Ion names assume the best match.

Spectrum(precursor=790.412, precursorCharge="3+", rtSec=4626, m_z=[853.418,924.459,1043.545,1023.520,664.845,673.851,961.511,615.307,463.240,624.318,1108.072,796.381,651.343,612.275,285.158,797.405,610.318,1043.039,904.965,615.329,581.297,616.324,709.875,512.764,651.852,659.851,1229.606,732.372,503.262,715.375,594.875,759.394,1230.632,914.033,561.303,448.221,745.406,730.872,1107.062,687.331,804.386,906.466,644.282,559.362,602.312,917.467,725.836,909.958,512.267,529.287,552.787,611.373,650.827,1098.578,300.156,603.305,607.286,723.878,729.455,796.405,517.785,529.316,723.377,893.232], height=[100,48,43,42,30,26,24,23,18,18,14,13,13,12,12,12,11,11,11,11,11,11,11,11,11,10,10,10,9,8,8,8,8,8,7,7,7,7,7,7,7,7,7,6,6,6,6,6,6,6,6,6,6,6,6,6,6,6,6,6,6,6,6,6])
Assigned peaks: [(796.405, "y_6"), (853.418, "y_7 +G"), (924.459, "y_8 +A"), (1023.520, "y_9 +V"), (512.267, "y_9^2"), (904.965, "y_16^2"), (961.511, "y_17^2 +L"), (1043.039, "y_18^2 +Y"), (1107.062, "y_19^2 +Q"), (285.158, "b_3 +GVQ"), (448.221, "b_4 +Y"), (561.303, "b_5 +L"), (804.386, "b_7 +NE"), (917.467, "b_8 +I"), (624.318, "b_11^2 +KDS"), (673.851, "b_12^2 +V"), (723.377, "b_13^2 +V"), (503.262, "y_4-18"), (552.787, "y_10-18^2"), (1229.606, "b_11-18"), (615.307, "b_11-18^2"), (664.845, "b_12-18^2"), (723.878, "b_13^2+i")]
Candidate: GVQYLNEIKDSVVAGFQW[Oxidation]ATK 65%; or anything else 35%
Precursor neutral mass: 2368.214 Da

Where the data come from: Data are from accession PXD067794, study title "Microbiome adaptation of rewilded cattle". The sample derives from Bos taurus. Experimental condition: material: feces; setting: rewilded free-ranging herd, forest and coastal foraging; extract: microbial cell protein, in-gel tryptic digest. Digestion enzyme: trypsin. Run on timsTOF Pro.